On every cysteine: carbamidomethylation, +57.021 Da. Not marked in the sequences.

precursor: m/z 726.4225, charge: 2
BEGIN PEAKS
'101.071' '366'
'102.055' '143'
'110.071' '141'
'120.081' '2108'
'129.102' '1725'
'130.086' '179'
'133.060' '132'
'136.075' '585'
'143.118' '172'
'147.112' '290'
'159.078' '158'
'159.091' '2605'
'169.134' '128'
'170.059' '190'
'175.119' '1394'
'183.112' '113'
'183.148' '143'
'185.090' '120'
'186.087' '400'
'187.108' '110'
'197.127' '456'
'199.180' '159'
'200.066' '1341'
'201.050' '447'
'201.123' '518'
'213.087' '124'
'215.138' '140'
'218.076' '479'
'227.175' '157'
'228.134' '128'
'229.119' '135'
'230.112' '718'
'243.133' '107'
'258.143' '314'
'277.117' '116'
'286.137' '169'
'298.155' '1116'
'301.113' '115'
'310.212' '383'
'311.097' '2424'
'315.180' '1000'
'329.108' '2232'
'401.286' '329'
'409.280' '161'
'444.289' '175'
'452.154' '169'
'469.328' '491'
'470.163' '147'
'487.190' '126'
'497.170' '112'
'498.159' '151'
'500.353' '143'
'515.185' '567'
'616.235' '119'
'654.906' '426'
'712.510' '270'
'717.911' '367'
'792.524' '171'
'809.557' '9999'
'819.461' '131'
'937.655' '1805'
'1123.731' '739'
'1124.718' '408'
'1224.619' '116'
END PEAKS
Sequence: [Formyl]-DGQWKPVLVLLR
Chance of being right: 0.80
Other contenders: something else (confidence 0.20)
Measured neutral mass: 1450.830 Da
Annotated peaks:
  101.071 imm. Q
  159.091 imm. W
  169.134 internal PV-CO
  175.119 y1
  186.087 internal GQ
  197.127 internal PV
  199.180 internal LL-CO
  201.050 b2
  227.175 internal LL
  301.113 a3
  310.212 internal PVL
  311.097 b3-H2O
  315.180 internal WK
  329.108 b3
  401.286 y3
  409.280 internal PVLV
  469.328 y8^2
  487.190 a4
  498.159 b4-NH3
  500.353 y4
  515.185 b4
  654.906 y11^2
  712.510 y6
  717.911 precursor-NH3^2
  792.524 y7-NH3
  809.557 y7
  937.655 y8
  1123.731 y9

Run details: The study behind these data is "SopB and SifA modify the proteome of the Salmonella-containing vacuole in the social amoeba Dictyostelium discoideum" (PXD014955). Species listed for the study: Dictyostelium discoideum and Salmonella enterica subsp. enterica serovar Typhimurium str. 14028S. Protein digestion was performed with trypsin. Run on Q Exactive, fragmented with HCD.